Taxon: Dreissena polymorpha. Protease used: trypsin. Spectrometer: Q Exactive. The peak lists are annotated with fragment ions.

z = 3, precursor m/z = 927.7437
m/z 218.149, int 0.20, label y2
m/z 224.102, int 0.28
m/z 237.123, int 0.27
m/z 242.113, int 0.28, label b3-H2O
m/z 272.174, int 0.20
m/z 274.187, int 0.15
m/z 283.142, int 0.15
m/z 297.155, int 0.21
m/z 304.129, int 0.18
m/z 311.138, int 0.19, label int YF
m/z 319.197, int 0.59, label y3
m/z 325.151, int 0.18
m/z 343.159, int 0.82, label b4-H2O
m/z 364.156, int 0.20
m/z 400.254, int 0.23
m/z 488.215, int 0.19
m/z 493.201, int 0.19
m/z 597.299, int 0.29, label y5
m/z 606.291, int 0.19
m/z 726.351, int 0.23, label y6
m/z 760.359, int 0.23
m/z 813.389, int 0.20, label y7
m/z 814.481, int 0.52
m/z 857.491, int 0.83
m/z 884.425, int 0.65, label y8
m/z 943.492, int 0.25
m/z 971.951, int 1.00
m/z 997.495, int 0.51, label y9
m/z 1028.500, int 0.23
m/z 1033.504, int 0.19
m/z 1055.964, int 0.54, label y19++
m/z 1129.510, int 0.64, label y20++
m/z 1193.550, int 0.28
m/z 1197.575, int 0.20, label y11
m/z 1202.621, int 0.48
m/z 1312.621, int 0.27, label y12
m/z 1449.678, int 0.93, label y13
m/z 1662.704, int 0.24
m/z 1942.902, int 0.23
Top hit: GTTTYFSSNC[Carbamidomethyl]NVHDAEIASEFMTAK (0.99)
Molecular formula: C118H177N31O43S2
Precursor error: +1.2 ppm
Bonds covered: 12 of 24
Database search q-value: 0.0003
Protein match: Dipeptidyl peptidase 3 (DPMN_086530, A0A9D4QVA4)
Protein's organism: Dreissena polymorpha
Precursor neutral mass: 2780.209 Da